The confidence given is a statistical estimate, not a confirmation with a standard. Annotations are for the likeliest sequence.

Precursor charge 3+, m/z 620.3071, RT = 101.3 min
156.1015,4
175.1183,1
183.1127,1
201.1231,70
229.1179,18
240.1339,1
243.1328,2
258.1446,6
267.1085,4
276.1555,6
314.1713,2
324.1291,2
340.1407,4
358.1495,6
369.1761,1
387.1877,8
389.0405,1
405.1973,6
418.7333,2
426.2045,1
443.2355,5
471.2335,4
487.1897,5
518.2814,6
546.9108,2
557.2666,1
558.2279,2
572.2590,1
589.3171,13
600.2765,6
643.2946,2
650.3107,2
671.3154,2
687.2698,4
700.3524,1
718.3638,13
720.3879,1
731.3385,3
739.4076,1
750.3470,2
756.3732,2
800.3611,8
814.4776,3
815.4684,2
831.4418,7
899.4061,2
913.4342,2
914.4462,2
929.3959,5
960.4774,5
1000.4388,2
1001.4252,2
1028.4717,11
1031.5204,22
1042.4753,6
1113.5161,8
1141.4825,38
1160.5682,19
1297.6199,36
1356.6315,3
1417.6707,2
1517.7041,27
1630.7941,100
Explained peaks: 276.1555 -> y2 +EK, 405.1973 -> y3 +E, 518.2814 -> y4 +L, 589.3171 -> y5 +A, 718.3638 -> y6 +E, 831.4418 -> y7 +I, 960.4774 -> y8 +E, 1031.5204 -> y9 +A, 1160.5682 -> y10 +E, 1297.6199 -> y11 +H, 1517.7041 -> y13 +GY, 1630.7941 -> y14 +I, 229.1179 -> b2 +DI, 1028.4717 -> b9, 671.3154 -> b12^2 +IEA, 258.1446 -> y2-H2O, 387.1877 -> y3-H2O, 700.3524 -> y6-H2O, 750.3470 -> y13-H2O^2, 201.1231 -> a2, 243.1328 -> int EI, 267.1085 -> int HE, 314.1713 -> int AEI, 358.1495 -> int GYH, 471.2335 -> int IGYH, 487.1897 -> int GYHE
Possible identities:
* DIIGYHEAEIEALEEK (0.99)
Modified residues: none
Chemical formula: C82H127N19O30
Backbone bonds with an ion: 12 of 15
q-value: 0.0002
Protein match: Golgin subfamily A member 4-like isoform X1 (LOC113092655, A0A6P6NZV8)
Location: 1011-1026
Neutral mass: 1857.899 Da

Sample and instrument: Biological source: Carassius carassius. The sample: material: brain; extract: phosphopeptides (TiO2 enrichment). Proteins were subjected to digestion with trypsin. What were the spectra measured on? Q Exactive.